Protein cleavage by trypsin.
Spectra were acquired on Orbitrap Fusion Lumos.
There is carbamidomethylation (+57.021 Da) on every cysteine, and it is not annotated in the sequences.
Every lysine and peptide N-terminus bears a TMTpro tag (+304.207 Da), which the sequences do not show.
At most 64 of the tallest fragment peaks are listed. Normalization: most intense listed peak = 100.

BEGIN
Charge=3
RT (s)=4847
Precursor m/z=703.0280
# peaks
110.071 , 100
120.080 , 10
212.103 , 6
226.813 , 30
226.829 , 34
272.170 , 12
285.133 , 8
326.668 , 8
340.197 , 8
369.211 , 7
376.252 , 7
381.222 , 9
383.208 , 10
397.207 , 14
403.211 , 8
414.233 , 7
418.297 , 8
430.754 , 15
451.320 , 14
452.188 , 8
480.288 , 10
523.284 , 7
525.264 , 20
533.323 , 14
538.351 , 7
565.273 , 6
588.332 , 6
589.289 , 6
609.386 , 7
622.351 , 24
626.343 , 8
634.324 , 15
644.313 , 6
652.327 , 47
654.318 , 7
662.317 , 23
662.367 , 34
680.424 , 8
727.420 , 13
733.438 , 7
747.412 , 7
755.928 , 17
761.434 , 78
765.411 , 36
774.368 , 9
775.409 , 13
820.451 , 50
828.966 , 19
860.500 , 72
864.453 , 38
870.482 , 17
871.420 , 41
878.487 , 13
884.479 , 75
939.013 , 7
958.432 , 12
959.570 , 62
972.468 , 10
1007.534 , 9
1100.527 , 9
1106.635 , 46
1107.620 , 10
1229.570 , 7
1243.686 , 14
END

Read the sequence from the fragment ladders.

The 3+ precursor ion, m/z 703.0280, has neutral mass 2106.062 Da.

y ladder, read from the C-terminal end, beginning with water plus a proton (19.018):
y2 272.170: +253.152 = possibly P + R (order not shown)
y3 403.211: +131.041 = M
y4 589.289: +186.078 = W
y6 774.368: +185.079 = possibly A + N, or G + Q (order not shown)
y7 871.420: +97.052 = P
y8 972.468: +101.048 = T
y9 1100.527: +128.059 = Q
y10 1229.570: +129.043 = E
From the last y ion to the whole peptide (MH+): 877.50 = a stretch of undetermined residues

Here is the b series, read from the N-terminus and starting from a proton (1.007):
b1 376.252: +375.245 = A with the terminal +304.21
b2 523.284: +147.032 = M(+15.99)
b3 652.327: +129.043 = E
b4 765.411: +113.084 = L/I
b5 878.487: +113.076 = L/I
b6 1007.534: +129.047 = E

From these steps alone: AM[Oxidation]ELLEQTP{185.079}WM{253.152}. L = Leu or Ile.

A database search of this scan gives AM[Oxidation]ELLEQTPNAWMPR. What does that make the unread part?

185.079 Da is NA, whose residues add up to 185.080.
253.152 Da is PR, whose residues add up to 253.154.
The whole peptide comes to 2106.056 Da, against 2106.062 measured.

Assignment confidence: 99%
Ion assignments:
| m/z | ion |
|---|---|
| 652.327 | b3 |
| 871.420 | y7 |
| 765.411 | b4 |
| 878.487 | b5 |
| 272.170 | y2 |
| 972.468 | y8 |
| 1007.534 | b6 |
| 1100.527 | y9 |
| 774.368 | y6 |
| 403.211 | y3 |
| 376.252 | b1 |
| 523.284 | b2 |
| 1229.570 | y10 |
| 588.332 | b3-CH4SO |
| 589.289 | y4 |